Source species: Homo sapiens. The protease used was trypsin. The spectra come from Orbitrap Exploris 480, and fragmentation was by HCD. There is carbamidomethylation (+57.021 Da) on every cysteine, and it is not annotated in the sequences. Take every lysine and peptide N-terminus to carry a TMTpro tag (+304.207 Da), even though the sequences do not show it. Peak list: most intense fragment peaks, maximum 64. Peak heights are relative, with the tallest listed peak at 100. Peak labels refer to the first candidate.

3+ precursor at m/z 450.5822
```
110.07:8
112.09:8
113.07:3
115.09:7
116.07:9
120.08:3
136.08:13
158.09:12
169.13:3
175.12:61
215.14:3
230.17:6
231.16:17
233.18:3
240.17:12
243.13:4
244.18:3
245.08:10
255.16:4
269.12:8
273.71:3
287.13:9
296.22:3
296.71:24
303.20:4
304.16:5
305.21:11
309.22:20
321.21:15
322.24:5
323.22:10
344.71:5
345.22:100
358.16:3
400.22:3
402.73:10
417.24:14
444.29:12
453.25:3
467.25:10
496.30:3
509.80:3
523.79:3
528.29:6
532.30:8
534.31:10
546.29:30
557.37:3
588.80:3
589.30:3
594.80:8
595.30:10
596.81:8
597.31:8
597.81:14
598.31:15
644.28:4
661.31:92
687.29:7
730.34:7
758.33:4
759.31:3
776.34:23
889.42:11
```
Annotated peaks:
m/z 175.12: y1 +R
m/z 304.16: y2 +E
m/z 417.24: y3 +I
m/z 546.29: y4 +E
m/z 661.31: y5 +D
m/z 776.34: y6 +N[+0.9840]
m/z 889.42: y7 +I
m/z 231.16: b1²⁺ +R
m/z 345.22: b3²⁺ +IN[+0.9840]
m/z 402.73: b4²⁺ +D
m/z 467.25: b5²⁺ +E
m/z 523.79: b6²⁺ +I
m/z 158.09: y1-NH3
m/z 287.13: y2-NH3
m/z 400.22: y3-NH3
m/z 644.28: y5-NH3
m/z 758.33: y6-H2O
m/z 759.31: y6-NH3
m/z 557.37: b2-NH3
m/z 215.14: internal EI-CO
m/z 243.13: internal EI
m/z 245.08: internal DE
m/z 358.16: internal DEI
m/z 112.09: immonium R-NH3
m/z 305.21: cleaved tag
Best hit: RIN[+0.9840]DEIER, high, 99%
PTMs: deamidation on N3
Formula: C50[13C]7H97N15[15N]2O20
Calculated mass: 1348.7271 Da
Backbone bonds with an ion: 7 of 7
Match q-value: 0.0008
Protein match: Guanine nucleotide-binding protein G(q) subunit alpha (GNAQ, P50148)
Protein positions: 20-27
Species: Homo sapiens
Neutral mass: 1348.725 Da
Residues the ladder does not order: none